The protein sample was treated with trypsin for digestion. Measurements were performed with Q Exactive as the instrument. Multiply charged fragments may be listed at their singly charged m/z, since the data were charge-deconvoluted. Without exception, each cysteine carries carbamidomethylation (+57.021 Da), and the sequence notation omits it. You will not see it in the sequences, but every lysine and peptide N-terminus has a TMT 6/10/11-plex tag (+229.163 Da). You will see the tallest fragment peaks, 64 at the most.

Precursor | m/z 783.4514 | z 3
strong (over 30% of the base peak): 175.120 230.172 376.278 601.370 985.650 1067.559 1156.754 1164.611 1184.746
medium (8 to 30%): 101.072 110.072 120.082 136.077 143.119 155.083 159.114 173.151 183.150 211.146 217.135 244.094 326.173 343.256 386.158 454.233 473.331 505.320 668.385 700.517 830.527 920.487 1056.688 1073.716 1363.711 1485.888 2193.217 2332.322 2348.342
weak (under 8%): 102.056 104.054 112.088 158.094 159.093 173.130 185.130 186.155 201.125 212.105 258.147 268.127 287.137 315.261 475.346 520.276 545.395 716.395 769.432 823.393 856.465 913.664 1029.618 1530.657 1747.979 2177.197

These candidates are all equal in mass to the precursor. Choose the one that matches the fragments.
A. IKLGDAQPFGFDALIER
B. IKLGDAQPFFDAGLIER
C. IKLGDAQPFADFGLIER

Answer: A
Matched ions (b and y): 14 for A, 10 for B and 10 for C.

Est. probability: 99%
Labelled peaks: [(175.120, "y1"), (601.370, "y5"), (716.395, "y6"), (920.487, "y8"), (1067.559, "y9"), (1164.611, "y10"), (1363.711, "y12"), (343.256, "b1"), (700.517, "b2"), (985.650, "b5"), (1056.688, "b6"), (1184.746, "b7"), (1485.888, "b10"), (1747.979, "b12"), (158.094, "y1-17"), (287.137, "y2-17"), (315.261, "a1"), (1156.754, "a7"), (2348.342, "p"), (185.130, "int AL"), (244.094, "int GDA"), (101.072, "imm. Q"), (102.056, "imm. E"), (112.088, "imm. R-17"), (120.082, "imm. F"), (230.172, "cleaved tag")]